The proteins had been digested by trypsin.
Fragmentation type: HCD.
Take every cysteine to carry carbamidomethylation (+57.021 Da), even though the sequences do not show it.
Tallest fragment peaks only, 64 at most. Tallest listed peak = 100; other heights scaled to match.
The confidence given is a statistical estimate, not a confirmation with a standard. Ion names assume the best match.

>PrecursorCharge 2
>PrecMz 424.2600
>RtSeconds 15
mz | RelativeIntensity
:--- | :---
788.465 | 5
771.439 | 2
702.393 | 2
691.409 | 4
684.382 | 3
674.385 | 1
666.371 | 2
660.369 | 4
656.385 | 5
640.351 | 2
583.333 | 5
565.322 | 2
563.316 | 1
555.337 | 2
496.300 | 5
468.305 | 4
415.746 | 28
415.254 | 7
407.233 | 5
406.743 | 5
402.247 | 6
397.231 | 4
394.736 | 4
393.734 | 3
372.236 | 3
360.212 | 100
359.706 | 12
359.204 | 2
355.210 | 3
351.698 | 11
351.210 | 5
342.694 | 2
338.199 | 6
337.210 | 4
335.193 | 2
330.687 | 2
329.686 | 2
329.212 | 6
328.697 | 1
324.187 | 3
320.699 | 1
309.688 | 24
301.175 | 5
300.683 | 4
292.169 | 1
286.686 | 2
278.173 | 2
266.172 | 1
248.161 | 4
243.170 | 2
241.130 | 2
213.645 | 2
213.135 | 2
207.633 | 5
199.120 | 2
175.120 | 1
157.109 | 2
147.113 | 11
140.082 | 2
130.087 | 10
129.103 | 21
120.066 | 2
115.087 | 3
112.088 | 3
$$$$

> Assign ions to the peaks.
* 415.746 = prec-NH3++
* 129.103 = y1-H2O
* 147.113 = y1
* 130.087 = y1-NH3
* 415.254 = prec-H2O++
* 583.333 = b5-NH3
* 351.210 = b6++
* 496.300 = b4-NH3
* 300.683 = b5++
* 397.231 = b3-NH3
* 691.409 = y6
* 248.161 = y2
* 684.382 = b6-NH3
* 112.088 = immonium R-NH3
* 335.193 = y3
* 342.694 = b6-NH3++
* 241.130 = b2-NH3
* 292.169 = b5-NH3++
* 674.385 = y6-NH3

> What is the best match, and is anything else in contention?
RTRVSTK, probability 99%

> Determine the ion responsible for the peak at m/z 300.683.
That peak, m/z 300.683, is b5++: the first 5 residues (RTRVS), charge 2+.